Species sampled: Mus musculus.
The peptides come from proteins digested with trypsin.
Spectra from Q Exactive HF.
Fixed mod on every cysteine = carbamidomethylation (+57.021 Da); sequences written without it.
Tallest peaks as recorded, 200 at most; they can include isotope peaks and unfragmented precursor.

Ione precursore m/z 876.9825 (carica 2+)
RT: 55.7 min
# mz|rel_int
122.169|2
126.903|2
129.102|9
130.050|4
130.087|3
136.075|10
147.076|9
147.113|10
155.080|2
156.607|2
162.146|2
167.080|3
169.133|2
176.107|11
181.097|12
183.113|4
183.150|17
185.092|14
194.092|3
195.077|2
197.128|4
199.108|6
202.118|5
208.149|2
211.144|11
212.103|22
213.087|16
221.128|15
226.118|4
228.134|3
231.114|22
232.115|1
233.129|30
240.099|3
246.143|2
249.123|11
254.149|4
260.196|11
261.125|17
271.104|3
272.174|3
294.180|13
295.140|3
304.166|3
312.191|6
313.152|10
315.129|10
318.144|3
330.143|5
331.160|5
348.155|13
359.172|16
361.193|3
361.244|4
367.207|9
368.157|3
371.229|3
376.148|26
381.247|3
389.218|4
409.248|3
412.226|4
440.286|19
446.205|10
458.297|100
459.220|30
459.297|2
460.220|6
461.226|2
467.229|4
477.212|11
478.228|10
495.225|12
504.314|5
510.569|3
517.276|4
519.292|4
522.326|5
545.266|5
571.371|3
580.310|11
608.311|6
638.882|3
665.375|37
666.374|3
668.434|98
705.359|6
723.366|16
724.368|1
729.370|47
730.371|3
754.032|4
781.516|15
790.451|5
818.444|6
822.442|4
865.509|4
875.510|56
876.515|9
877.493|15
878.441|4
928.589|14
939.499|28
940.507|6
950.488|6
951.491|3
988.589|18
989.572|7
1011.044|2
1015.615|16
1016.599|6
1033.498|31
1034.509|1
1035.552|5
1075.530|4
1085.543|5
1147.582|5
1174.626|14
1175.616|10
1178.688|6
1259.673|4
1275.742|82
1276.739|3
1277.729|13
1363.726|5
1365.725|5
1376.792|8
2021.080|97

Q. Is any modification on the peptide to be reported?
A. The answer is no.

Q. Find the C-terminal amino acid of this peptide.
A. Lysine (K).

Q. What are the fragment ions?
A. [(147.113, "y1 +K"), (260.196, "y2 +I"), (361.244, "y3 +T"), (458.297, "y4 +P"), (571.371, "y5 +L"), (668.434, "y6 +P"), (781.516, "y7 +L"), (928.589, "y8 +F"), (1015.615, "y9 +S"), (1178.688, "y10 +Y"), (1275.742, "y11 +P"), (1376.792, "y12 +T"), (249.123, "b2 +FT"), (478.228, "b4 +QT"), (1085.543, "b9"), (129.102, "y1-H2O"), (130.087, "y1-NH3"), (440.286, "y4-H2O"), (231.114, "b2-H2O"), (359.172, "b3-H2O"), (221.128, "a2"), (294.180, "internal-LPT-H2O"), (312.191, "internal-LPT"), (313.152, "internal-TQT-H2O"), (330.143, "internal-PYS-H2O"), (331.160, "internal-TQT"), (348.155, "internal-PYS"), (495.225, "internal-PYSF"), (522.326, "internal-PLPTI"), (608.311, "internal-PYSFL"), (705.359, "internal-PYSFLP"), (136.075, "imm. Y"), (232.115, "b2-H2O isotope"), (459.297, "y4 isotope"), (1276.739, "y11 isotope")]

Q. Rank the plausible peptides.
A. FTQTPYSFLPLPTIK
How sure: very strong, 99%